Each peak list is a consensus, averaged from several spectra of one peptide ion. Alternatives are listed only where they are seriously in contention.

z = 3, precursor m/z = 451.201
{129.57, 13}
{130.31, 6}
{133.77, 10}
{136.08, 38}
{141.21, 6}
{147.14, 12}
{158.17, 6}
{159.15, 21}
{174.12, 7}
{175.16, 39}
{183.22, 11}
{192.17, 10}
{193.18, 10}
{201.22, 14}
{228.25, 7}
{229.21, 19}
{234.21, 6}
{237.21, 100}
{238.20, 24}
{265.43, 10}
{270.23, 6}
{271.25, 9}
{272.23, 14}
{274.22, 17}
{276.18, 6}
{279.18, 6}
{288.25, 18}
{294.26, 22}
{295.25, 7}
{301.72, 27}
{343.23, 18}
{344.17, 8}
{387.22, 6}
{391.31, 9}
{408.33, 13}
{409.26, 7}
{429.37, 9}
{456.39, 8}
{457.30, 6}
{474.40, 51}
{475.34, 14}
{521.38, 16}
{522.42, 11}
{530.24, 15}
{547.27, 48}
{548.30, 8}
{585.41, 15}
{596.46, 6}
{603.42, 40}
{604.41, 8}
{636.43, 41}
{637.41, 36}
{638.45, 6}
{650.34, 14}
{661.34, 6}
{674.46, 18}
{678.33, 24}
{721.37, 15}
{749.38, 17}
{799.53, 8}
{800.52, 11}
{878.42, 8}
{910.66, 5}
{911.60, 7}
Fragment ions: y1 +R 175.16; y2 +I 288.25; y3 +W 474.40; y4 +E 603.42; y5 +A 674.46; y9²⁺ 596.46; b2 +C(+57.02)D 276.18; b4 +RD 547.27; b4²⁺ 274.22; b5 +M 678.33; b6 +A 749.38; b7 +E 878.42; y1-NH3 158.17; y2-H2O 270.23; y2-NH3 271.25; y3-H2O 456.39; y4-H2O 585.41; b4-NH3 530.24; b5-NH3 661.34; W immonium 159.15; y3 iso1 475.34; b4 iso1 548.30; y4 iso1 604.41
Interpretation: C(+57.02)DRDMAEWIR
Reliability: 0.99
PTMs: carbamidomethylation on C1
Chemical formula: C55H86N18O18S2
Share of listed intensity explained: 40%
Cleavages seen: 8 of 9

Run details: Sample: Zea mays. Ion dissociation was performed by HCD. Fragments were measured at unit resolution, so match them within 0.5 m/z.